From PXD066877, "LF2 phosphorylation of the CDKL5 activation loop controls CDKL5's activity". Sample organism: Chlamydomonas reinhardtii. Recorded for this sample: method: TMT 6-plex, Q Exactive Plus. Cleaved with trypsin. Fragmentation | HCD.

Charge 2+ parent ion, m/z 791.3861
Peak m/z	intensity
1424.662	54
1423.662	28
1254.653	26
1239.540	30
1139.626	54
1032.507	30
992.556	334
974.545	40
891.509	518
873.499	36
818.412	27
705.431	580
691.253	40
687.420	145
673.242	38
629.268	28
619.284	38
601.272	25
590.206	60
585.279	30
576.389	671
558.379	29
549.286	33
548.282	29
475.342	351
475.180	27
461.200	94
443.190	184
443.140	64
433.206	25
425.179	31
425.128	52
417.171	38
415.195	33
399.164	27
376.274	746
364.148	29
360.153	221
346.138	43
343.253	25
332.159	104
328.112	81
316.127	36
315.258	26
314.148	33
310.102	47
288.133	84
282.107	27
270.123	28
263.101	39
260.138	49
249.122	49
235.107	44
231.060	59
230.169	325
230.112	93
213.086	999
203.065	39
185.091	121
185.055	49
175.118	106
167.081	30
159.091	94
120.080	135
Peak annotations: y1 = 376.274 | y2 = 475.342 | y3 = 576.389 | y4 = 705.431 | y5 = 891.509 | y6 = 992.556 | y7 = 1139.626 | y8 = 1254.653 | b2 = 231.060 | b3 = 328.112 | b4 = 443.140 | b5 = 590.206 | b6 = 691.253 | y3-18 = 558.379 | y4-18 = 687.420 | y5-18 = 873.499 | y6-18 = 974.545 | b3-18 = 310.102 | b4-18 = 425.128 | b6-18 = 673.242 | a2 = 203.065 | DP-28 internal = 185.091 | DP internal = 213.086 | DF-28 internal = 235.107 | FT internal = 249.122 | TW-28 internal = 260.138 | DF internal = 263.101 | TW-18 internal = 270.123 | TW internal = 288.133 | WE internal = 316.127 | DFT-18 internal = 346.138 | PDF internal = 360.153 | DFT internal = 364.148 | PDFT internal = 461.200 | DPDF internal = 475.180 | F immonium = 120.080 | W immonium = 159.091 | tag ion = 230.169
Top candidate: DDPDFTWETVK(tmt)
Confidence: very high, 99%
Mods: a TMT 6/10/11-plex tag on K11
Chemical formula: C69[13C]4H105N14[15N]O24
Theoretical neutral mass: 1580.7561 Da
Mass error: +1.0 ppm
Matched intensity: 84%
Bond coverage: 9 of 10
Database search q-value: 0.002
Neutral mass: 1580.758 Da